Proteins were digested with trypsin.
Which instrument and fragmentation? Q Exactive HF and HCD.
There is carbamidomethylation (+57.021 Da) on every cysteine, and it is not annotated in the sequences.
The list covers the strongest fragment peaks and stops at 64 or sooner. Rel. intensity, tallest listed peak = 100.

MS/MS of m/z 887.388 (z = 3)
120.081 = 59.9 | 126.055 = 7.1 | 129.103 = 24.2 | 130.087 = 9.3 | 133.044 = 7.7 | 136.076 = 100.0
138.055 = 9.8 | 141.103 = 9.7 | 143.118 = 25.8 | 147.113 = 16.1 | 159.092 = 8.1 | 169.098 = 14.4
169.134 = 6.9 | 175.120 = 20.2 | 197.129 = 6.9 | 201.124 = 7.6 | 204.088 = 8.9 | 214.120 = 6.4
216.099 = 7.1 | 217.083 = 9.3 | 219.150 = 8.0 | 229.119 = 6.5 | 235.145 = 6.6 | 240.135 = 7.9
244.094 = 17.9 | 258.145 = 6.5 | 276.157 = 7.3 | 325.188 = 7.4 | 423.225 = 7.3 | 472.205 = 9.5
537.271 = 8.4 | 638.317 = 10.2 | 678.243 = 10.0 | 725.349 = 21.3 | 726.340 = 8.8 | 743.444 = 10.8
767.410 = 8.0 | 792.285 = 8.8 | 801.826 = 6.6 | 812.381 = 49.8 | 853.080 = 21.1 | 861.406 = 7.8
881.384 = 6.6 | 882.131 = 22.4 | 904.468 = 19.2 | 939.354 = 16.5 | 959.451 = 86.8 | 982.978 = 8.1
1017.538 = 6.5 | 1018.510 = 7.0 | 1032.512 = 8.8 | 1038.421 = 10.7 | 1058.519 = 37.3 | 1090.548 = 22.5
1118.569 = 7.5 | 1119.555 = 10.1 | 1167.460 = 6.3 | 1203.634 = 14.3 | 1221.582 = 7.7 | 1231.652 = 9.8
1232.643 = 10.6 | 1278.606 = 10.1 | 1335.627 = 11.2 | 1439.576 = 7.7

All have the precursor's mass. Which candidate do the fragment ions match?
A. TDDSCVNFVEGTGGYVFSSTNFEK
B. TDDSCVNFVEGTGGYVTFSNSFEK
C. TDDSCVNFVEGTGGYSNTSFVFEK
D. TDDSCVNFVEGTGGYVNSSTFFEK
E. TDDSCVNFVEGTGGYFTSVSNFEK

The peptide is TDDSCVNFVEGTGGYVFSSTNFEK (A). Matched b and y ions per candidate: 20 for A, 16 for B, 15 for C, 16 for D and 16 for E.

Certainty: very strong
Peak assignments: 136.076 = immonium Y, 959.451 = y8, 120.081 = immonium F, 812.381 = y7, 1058.519 = y9, 129.103 = y1-H2O, 725.349 = y6, 939.354 = b8, 147.113 = y1, 1335.627 = y12, 1038.421 = b9, 638.317 = y5, 1278.606 = y11, 678.243 = b6, 130.087 = y1-NH3, 217.083 = b2, 792.285 = b7, 537.271 = y4, 861.406 = y16++, 1439.576 = b14, 133.044 = immonium C(cam), 1221.582 = y10, 201.124 = internal-VE-CO, 423.225 = y3, 276.157 = y2, 216.099 = internal-TN, 881.384 = precursor-H2O+++, 258.145 = y2-H2O, 229.119 = internal-VE, 214.120 = internal-VN, 1167.460 = b10